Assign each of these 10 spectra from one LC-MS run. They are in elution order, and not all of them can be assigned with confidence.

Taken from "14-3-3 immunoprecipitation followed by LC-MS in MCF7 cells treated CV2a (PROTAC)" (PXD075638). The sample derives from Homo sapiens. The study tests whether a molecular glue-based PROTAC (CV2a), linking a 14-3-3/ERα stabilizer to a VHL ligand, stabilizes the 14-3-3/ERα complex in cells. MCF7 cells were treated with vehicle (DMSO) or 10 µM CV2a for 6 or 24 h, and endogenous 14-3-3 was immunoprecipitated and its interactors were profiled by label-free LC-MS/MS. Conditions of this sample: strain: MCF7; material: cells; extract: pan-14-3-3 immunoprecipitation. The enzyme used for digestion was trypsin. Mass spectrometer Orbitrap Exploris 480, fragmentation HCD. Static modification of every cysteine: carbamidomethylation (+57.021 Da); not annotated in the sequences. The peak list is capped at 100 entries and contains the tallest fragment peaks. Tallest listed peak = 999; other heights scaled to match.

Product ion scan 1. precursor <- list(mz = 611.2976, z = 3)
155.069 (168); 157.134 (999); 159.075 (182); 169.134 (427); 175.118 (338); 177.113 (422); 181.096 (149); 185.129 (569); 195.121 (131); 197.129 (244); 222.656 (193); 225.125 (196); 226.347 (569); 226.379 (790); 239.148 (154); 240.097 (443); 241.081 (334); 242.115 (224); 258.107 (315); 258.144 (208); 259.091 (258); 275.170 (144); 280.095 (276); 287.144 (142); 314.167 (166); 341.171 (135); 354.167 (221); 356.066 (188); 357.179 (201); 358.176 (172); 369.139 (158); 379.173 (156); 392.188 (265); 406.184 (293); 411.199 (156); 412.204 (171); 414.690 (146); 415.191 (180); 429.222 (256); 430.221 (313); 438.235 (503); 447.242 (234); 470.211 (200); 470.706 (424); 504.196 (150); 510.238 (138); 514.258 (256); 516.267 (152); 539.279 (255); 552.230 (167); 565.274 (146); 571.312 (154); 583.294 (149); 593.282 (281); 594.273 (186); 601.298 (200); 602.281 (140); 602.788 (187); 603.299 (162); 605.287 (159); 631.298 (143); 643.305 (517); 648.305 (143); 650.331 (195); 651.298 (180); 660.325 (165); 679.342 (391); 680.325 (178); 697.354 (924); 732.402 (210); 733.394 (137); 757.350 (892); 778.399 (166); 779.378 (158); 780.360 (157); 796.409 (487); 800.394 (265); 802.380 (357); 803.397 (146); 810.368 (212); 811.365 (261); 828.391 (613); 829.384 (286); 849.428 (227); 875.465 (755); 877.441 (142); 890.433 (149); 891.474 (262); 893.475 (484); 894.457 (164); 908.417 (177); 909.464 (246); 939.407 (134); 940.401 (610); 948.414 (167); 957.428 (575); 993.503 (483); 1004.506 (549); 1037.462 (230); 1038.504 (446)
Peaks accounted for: y2-NH3 (258.144), y2 (275.170), b6 2+ (379.173), b7-NH3 2+ (406.184), b7 2+ (414.690), y3 (438.235), y8 2+ (447.242), b8 2+ (470.211), b4 (514.258), y4 (539.279), parent-H2O 3+ (605.287), b5 (643.305), y12-NH3 2+ (651.298), y6-H2O (679.342), y6-NH3 (680.325), y6 (697.354), b6 (757.350), y7-H2O (778.399), b14 2+ (779.378), y7 (796.409), a7 (800.394), b7-H2O (810.368), b7-NH3 (811.365), b7 (828.391), y8-H2O (875.465), y8 (893.475), b8 (939.407), y9 (1004.506)
Match: LREDENAE(-h2o)PVGTTYQK
Confidence: 75%
Other contenders: LREDENAEPVGT(-h2o)TYQK (confidence 10%); other (confidence 15%)
The site of the modification is ambiguous.
Measured neutral mass: 1830.871 Da

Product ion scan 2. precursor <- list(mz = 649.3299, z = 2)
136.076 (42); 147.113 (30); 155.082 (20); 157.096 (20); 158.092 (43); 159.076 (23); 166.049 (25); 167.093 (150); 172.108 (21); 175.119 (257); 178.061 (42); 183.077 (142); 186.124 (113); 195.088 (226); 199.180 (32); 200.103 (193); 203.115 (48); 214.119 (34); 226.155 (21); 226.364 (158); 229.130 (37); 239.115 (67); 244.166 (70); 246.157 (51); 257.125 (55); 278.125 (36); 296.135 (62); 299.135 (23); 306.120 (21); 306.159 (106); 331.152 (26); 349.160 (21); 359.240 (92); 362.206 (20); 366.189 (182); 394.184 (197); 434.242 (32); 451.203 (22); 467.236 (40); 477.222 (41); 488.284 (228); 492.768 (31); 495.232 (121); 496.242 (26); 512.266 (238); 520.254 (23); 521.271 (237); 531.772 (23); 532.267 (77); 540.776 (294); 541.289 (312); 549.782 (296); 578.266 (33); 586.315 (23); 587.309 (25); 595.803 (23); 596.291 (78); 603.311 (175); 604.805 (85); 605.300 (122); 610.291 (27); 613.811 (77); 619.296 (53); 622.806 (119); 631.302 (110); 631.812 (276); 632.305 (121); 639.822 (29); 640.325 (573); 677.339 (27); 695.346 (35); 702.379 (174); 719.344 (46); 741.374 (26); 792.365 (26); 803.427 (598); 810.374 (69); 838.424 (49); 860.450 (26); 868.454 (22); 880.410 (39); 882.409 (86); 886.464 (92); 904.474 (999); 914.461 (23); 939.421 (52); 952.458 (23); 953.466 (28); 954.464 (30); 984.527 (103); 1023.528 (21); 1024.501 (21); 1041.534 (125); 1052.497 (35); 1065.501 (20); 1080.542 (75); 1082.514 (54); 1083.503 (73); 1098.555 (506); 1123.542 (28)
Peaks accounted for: y1-NH3 (158.092), internal GH-CO (167.093), a2 (172.108), y1 (175.119), b2-NH3 (183.077), internal GH (195.088), b2 (200.103), a3 (229.130), b3-H2O (239.115), y2 (246.157), b3 (257.125), internal GHT-H2O (278.125), internal GHT (296.135), y3 (359.240), a4 (366.189), b4 (394.184), a5 (467.236), b5-H2O (477.222), y4 (488.284), b5 (495.232), y9-H2O 2+ (512.266), y9 2+ (521.271), y10-H2O 2+ (540.776), y10 2+ (549.782), b6-H2O (578.266), y5 (603.311), y11-H2O 2+ (604.805), y11-NH3 2+ (605.300), y11 2+ (613.811), parent-H2O 2+ (640.325), b7-H2O (677.339), b7 (695.346), y6 (702.379), b8-H2O (792.365), y7 (803.427), b8 (810.374), y8-H2O (886.464), y8 (904.474), b9 (939.421), y9-H2O (1023.528), y9-NH3 (1024.501), y9 (1041.534), b10 (1052.497), y10-H2O (1080.542), y10 (1098.555), b11 (1123.542)
Match: AQGHTTVDELAR
Confidence: 99%
Theoretical neutral mass: 1296.6422 Da
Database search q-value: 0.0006
Measured neutral mass: 1296.645 Da
Termini: one end was not made by the enzyme
Order not shown by the fragments: none

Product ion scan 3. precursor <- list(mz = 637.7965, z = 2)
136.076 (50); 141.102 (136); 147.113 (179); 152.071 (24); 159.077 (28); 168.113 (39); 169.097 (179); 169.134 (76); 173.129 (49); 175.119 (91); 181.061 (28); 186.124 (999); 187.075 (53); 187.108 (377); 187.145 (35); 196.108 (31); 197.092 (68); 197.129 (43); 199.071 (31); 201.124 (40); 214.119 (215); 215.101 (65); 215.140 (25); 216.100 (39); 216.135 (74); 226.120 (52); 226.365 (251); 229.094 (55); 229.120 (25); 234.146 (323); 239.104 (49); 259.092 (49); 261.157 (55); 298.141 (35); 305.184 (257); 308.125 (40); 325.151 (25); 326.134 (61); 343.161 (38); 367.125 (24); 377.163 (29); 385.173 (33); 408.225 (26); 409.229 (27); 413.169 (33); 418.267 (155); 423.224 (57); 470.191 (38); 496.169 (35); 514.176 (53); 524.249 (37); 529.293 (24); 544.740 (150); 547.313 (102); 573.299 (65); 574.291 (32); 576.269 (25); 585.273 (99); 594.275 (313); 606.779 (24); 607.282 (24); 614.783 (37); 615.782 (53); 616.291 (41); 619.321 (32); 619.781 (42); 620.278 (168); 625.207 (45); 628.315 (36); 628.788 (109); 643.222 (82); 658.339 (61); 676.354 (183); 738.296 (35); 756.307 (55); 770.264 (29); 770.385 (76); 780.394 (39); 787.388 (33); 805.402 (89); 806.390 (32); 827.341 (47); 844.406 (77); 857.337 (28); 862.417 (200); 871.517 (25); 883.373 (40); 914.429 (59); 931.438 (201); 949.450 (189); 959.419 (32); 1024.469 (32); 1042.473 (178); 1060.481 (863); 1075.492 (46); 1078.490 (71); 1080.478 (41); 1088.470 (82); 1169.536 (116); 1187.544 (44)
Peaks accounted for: y1 (147.113), a2 (169.097), b2 (197.092), y2-H2O (216.135), y2 (234.146), a3 (298.141), y3 (305.184), b3-H2O (308.125), b3 (326.134), a4 (385.173), b4 (413.169), y4 (418.267), b5 (470.191), y5-H2O (529.293), y5 (547.313), parent-H2O 2+ (628.788), y6-H2O (658.339), y6 (676.354), y7-H2O (787.388), y7 (805.402), y8-H2O (844.406), y8 (862.417), y9-H2O (931.438), y9 (949.450), y10-H2O (1060.481), y10 (1078.490)
Match: N(-nh3)VESGEEELASK
Confidence: 40%
Other contenders: other (confidence 60%)
Measured neutral mass: 1273.578 Da

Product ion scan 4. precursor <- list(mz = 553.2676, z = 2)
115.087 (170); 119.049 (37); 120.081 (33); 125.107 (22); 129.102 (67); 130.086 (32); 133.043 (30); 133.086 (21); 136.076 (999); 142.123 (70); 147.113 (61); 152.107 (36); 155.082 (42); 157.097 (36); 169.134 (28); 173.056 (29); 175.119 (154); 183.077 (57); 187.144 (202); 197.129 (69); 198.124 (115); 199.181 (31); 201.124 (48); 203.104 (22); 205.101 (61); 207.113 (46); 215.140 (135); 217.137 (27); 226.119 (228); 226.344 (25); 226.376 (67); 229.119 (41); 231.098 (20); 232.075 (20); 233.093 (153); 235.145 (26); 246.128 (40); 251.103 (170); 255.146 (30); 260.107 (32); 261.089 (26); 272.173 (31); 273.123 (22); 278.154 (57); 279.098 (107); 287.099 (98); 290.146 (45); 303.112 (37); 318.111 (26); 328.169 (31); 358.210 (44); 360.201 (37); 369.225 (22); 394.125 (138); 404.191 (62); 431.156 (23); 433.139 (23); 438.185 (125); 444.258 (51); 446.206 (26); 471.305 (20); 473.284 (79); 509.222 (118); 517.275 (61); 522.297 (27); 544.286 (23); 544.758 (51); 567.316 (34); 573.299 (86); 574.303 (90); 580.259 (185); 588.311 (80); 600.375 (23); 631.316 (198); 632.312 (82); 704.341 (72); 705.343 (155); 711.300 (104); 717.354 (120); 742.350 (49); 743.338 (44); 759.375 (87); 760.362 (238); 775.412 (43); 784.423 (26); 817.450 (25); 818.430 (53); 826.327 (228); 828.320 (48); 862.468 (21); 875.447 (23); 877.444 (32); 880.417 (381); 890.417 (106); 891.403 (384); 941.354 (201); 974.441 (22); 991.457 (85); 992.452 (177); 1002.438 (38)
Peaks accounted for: y1 (175.119), a2 (187.144), b2-H2O (197.129), b2 (215.140), y2-NH3 (273.123), y2 (290.146), b3-H2O (328.169), y3 (404.191), y7 2+ (446.206), y4 (517.275), parent-NH3 2+ (544.758), y5 (631.316), y6-H2O (742.350), y6-NH3 (743.338), y6 (760.362), y7 (891.403), y8-H2O (974.441), y8 (992.452)
Match: ITMQ(deam)NLNDR
Confidence: 40%
Other contenders: LTMQ(deam)NLNDR (confidence 40%); ITMQN(deam)LNDR (confidence 20%)
Measured neutral mass: 1104.521 Da

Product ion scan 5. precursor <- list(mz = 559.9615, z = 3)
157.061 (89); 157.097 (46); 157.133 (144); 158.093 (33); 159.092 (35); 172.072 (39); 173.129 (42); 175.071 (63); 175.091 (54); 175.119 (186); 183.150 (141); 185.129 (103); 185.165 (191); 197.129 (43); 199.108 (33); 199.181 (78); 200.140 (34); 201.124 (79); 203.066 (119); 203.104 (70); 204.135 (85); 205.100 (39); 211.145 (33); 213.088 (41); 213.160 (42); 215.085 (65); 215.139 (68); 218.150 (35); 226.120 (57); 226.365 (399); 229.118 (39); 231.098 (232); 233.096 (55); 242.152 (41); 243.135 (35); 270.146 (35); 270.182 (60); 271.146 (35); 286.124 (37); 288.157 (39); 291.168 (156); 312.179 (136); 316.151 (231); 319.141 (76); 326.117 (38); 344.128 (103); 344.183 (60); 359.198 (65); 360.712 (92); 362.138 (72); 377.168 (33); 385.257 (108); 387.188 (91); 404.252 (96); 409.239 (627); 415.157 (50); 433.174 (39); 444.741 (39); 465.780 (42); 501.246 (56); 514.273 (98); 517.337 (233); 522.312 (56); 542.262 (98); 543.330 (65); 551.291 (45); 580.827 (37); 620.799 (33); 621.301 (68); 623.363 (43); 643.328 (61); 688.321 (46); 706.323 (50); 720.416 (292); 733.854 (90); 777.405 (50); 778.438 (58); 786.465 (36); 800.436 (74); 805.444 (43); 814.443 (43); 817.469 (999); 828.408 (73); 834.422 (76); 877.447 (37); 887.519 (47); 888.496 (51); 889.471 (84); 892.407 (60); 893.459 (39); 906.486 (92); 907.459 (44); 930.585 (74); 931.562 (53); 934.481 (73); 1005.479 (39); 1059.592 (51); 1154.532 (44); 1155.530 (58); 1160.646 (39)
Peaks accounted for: y1-NH3 (158.093), a2 (175.071), y1 (175.119), b2 (203.066), a3 (288.157), b3 (316.151), internal MTE-H2O (344.128), internal TEL (344.183), y6 2+ (360.712), internal MTE (362.138), y3 (385.257), b4 (387.188), y7 2+ (409.239), internal AMTE (433.174), y8 2+ (465.780), y4 (522.312), y10 2+ (580.827), y5 (623.363), y6 (720.416), y7-NH3 (800.436), y7 (817.469), y9 (1059.592), y10 (1160.646)
Match: SDIAMTELPPTHPIR
Confidence: 99%
Theoretical neutral mass: 1676.8556 Da
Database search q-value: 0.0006
Measured neutral mass: 1676.863 Da
Termini: one end was not made by the enzyme
Order not shown by the fragments: S1-D2, P13-I14

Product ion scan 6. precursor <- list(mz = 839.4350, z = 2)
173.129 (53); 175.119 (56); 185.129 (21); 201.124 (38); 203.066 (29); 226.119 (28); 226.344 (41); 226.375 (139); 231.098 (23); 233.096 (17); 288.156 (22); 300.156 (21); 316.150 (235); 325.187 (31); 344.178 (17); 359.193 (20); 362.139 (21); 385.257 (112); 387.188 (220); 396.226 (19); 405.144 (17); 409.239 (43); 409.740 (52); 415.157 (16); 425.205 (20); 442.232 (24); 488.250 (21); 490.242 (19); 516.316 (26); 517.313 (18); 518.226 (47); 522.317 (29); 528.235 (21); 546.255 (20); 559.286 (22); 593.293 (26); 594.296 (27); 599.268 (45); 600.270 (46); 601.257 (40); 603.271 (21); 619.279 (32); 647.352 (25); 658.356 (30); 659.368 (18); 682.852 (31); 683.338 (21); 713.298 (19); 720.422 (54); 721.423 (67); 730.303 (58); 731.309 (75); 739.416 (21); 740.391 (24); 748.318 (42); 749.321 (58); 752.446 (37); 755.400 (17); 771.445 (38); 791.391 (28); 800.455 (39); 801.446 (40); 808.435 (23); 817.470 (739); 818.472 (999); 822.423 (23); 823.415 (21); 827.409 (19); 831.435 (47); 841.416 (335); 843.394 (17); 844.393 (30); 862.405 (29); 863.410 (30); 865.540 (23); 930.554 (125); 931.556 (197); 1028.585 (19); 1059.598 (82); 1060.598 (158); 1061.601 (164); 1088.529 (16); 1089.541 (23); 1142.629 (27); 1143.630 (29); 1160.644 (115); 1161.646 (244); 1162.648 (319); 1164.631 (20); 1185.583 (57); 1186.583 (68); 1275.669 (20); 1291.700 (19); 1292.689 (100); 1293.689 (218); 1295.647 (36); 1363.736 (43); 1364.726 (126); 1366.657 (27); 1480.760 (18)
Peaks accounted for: y1 (175.119), b2 (203.066), a3 (288.156), internal DIA (300.156), b3 (316.150), a4 (359.193), internal MTE (362.139), y3 (385.257), b4 (387.188), y7 2+ (409.239), b5 (518.226), y4 (522.317), b6 (619.279), y6 (720.422), b7-H2O (730.303), b7 (748.318), y7 (817.470), b8-H2O (843.394), y8 (930.554), y9 (1059.598), y10-H2O (1142.629), y10-NH3 (1143.630), y10 (1160.644)
Match: SDIAMTELPPTHPIR
Confidence: 99%
Theoretical neutral mass: 1676.8556 Da
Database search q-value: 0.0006
Measured neutral mass: 1676.855 Da
Termini: one end was not made by the enzyme
Order not shown by the fragments: S1-D2, P10-T11, P13-I14

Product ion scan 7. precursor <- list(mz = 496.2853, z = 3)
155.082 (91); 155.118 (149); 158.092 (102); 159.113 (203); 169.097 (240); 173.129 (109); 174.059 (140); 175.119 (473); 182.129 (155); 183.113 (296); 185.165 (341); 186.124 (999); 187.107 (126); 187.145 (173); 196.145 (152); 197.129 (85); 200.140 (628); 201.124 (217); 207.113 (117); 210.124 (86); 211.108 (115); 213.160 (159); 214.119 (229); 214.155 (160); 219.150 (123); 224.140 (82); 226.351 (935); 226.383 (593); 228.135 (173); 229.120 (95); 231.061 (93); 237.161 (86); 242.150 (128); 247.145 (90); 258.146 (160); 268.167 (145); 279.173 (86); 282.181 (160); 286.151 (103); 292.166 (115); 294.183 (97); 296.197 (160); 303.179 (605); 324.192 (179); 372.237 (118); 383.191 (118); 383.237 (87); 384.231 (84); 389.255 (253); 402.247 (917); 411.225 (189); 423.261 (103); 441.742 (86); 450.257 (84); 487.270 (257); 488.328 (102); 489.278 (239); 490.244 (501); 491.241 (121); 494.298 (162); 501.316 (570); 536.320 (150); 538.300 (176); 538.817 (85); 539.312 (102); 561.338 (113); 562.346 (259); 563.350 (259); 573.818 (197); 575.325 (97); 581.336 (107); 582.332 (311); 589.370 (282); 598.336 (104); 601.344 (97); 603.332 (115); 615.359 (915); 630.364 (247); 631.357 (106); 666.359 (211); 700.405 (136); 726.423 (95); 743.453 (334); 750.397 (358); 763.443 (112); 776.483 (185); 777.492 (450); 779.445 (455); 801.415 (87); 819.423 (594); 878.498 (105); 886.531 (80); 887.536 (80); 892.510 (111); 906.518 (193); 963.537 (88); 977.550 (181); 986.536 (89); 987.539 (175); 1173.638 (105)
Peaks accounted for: none
Match: unknown
Measured neutral mass: 1485.834 Da

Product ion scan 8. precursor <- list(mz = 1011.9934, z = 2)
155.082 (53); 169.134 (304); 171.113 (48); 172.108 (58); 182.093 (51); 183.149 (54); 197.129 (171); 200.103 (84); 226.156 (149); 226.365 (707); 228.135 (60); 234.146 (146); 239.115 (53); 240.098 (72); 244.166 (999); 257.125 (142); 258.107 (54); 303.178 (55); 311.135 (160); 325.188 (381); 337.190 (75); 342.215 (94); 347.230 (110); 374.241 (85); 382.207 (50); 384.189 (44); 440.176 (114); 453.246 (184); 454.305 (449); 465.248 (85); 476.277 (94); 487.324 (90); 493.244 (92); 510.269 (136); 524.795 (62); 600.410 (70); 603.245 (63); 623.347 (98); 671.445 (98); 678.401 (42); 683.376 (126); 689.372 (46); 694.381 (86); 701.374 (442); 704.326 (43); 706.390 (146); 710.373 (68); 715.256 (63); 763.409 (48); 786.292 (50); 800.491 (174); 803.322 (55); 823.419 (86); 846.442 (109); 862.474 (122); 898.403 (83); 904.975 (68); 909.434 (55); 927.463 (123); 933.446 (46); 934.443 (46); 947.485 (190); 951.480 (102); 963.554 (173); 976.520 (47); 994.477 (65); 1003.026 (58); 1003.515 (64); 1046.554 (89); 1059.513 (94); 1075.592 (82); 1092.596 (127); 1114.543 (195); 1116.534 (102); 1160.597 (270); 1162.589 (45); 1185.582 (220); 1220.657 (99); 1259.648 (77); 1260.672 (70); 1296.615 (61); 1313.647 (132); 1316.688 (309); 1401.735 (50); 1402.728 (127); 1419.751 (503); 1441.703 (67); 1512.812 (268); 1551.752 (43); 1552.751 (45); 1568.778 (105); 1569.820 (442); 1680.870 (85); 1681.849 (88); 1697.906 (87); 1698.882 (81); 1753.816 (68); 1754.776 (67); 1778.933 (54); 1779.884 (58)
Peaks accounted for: b2 (171.113), y2 (234.146), y3 (347.230), y4 (476.277), y5 (623.347), y6 (694.381), y7 (823.419), b9 (909.434), y8-NH3 (934.443), y8 (951.480), y9 (1114.543), y10 (1185.582), y11-NH3 (1296.615), y11 (1313.647), y12 (1441.703), y15 (1753.816)
Match: GIVDQS(-h2o)QQAYQEAFEISK
Confidence: 20%
Other contenders: GIVD(-h2o)QSQQAYQEAFEISK (confidence 20%); other (confidence 60%)
The site of the modification is ambiguous.
Measured neutral mass: 2021.972 Da

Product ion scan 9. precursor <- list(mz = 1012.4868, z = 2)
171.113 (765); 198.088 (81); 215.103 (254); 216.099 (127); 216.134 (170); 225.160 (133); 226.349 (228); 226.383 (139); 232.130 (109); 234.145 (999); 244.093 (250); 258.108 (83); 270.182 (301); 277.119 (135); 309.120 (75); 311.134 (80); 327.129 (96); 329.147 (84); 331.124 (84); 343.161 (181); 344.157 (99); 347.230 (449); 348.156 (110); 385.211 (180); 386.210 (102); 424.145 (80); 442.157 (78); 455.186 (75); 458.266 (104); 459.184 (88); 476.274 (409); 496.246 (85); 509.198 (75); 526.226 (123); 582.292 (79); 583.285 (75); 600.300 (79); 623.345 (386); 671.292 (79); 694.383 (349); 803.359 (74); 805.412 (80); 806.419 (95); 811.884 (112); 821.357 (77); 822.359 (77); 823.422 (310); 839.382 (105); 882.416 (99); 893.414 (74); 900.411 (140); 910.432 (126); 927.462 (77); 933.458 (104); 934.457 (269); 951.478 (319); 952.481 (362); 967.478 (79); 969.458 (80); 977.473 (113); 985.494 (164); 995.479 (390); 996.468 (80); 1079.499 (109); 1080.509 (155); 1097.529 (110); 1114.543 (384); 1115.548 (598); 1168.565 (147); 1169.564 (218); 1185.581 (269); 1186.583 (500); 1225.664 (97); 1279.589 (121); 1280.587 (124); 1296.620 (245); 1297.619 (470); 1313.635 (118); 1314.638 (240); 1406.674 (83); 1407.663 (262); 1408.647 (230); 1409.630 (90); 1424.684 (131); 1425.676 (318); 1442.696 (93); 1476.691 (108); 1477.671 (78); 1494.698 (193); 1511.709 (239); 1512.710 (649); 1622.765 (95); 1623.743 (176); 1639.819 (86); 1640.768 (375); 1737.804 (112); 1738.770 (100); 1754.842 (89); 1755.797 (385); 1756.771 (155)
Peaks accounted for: b2 (171.113), internal QS-H2O (198.088), internal VD (215.103), internal QS (216.099), y2-H2O (216.134), y2 (234.145), internal DQ (244.093), internal QE (258.108), b3 (270.182), internal FE (277.119), internal SQQ(-nh3)-H2O (309.120), internal QQ(-nh3)A (311.134), internal SQQ(-nh3) (327.129), internal QEA (329.147), internal DQS (331.124), internal VDQ (343.161), internal QSQ (344.157), y3 (347.230), internal EAF (348.156), b4 (385.211), y4-H2O (458.266), internal DQSQ (459.184), y4 (476.274), b5-NH3 (496.246), b6-H2O (582.292), b6 (600.300), y5 (623.345), y6 (694.383), y7-H2O (805.412), b8-NH3 (822.359), y7 (823.422), b8 (839.382), b9-NH3 (893.414), b9 (910.432), y8-H2O (933.458), y8-NH3 (934.457), y8 (951.478), y8 13C (952.481), y9-NH3 (1097.529), y9 (1114.543), y10-NH3 (1168.565), y10 (1185.581), y11-NH3 (1279.589), y11-NH3 13C (1280.587), y11 (1296.620), y12-H2O (1406.674), y12-NH3 (1407.663), y12 (1424.684), y13-NH3 (1494.698), y13 (1511.709)
Match: GIVDQSQQ(-nh3)AYQEAFEISK
Confidence: 60%
Other contenders: GIVDQSQ(-nh3)QAYQEAFEISK (confidence 15%); other (confidence 25%)
The site of the modification is ambiguous.
Measured neutral mass: 2022.959 Da

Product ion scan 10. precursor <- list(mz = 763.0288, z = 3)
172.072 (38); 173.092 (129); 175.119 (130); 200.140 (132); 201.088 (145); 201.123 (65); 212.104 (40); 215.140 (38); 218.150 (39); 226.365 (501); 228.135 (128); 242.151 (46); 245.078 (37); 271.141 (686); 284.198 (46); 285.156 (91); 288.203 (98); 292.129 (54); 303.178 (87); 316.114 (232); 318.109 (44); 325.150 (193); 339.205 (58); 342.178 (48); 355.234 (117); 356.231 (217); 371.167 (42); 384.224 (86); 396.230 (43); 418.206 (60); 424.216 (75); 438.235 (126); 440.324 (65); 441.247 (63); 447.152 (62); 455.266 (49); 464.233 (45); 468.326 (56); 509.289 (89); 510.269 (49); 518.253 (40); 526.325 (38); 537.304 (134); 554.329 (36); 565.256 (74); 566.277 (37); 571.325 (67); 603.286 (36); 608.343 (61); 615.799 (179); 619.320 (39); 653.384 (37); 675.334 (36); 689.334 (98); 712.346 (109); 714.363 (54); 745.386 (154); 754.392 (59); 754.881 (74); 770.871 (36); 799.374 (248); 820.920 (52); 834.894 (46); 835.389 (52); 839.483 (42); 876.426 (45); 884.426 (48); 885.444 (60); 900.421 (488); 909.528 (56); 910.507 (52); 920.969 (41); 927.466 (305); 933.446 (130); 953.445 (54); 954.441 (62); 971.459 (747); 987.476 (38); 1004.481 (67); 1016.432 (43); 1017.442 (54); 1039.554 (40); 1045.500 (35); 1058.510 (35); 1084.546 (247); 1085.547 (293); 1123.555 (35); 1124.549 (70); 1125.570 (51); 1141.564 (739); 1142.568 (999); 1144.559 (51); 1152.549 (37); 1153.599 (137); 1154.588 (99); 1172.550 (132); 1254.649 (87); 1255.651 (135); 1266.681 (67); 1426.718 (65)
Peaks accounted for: a2 (173.092), y1 (175.119), b2 (201.088), y2 (288.203), b3 (316.114), b4 (447.152), y5 (653.384), y14 2+ (820.920), y7 (839.483), y15-H2O 2+ (876.426), y15 2+ (885.444), y8 (910.507), y16 2+ (920.969), y9 (1039.554), y10 (1153.599), y11 (1266.681), y12 (1426.718)
Match: AEDMAELTCLNEASVLHN(deam)LR
Confidence: 85%
Other contenders: other (confidence 15%)
Theoretical neutral mass: 2286.0620 Da
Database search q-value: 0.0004
Measured neutral mass: 2286.065 Da
Order not shown by the fragments: A1-E2, L7-T8, S14-V15, L16-N18